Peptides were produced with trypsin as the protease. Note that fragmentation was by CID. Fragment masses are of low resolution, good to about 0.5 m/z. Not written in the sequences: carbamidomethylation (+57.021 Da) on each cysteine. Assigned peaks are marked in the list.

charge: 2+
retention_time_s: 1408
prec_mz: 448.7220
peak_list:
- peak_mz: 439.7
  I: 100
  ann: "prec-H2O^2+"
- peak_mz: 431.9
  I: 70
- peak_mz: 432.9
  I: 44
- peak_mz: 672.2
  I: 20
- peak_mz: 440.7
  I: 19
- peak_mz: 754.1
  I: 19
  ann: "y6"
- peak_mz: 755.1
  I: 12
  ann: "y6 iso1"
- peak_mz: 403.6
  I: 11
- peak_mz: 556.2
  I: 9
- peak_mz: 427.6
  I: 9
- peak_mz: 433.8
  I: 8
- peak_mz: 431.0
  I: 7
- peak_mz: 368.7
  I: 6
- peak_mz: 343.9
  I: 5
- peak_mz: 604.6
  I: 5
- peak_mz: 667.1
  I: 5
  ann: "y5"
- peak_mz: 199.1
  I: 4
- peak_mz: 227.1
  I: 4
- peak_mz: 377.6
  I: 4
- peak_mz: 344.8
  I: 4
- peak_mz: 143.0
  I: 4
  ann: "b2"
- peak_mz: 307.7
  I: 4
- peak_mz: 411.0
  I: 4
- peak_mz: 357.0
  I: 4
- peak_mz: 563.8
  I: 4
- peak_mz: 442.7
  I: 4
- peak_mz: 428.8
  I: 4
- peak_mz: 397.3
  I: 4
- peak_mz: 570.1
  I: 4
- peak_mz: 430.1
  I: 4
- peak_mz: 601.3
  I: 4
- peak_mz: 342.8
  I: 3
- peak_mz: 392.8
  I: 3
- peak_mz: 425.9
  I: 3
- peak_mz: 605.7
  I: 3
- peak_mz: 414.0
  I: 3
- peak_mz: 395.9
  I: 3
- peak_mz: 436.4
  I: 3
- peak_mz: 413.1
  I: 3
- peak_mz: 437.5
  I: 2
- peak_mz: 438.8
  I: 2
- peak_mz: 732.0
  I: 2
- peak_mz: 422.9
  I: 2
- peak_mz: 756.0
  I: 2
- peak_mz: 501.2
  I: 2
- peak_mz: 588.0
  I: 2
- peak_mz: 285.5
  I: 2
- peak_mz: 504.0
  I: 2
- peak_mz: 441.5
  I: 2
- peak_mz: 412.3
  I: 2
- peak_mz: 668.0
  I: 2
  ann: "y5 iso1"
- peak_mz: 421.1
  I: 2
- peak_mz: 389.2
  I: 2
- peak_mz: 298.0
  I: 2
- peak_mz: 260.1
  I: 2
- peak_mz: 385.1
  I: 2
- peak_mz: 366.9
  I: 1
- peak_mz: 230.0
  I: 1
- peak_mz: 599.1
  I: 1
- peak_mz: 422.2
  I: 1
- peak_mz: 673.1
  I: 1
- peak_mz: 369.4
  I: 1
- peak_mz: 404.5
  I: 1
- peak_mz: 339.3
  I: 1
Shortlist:
#1 AASYDEIK (confidence 0.99)
Modified residues: none; Elemental formula: C39H61N9O15; Explained intensity: 30%; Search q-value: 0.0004; Neutral mass: 895.429 Da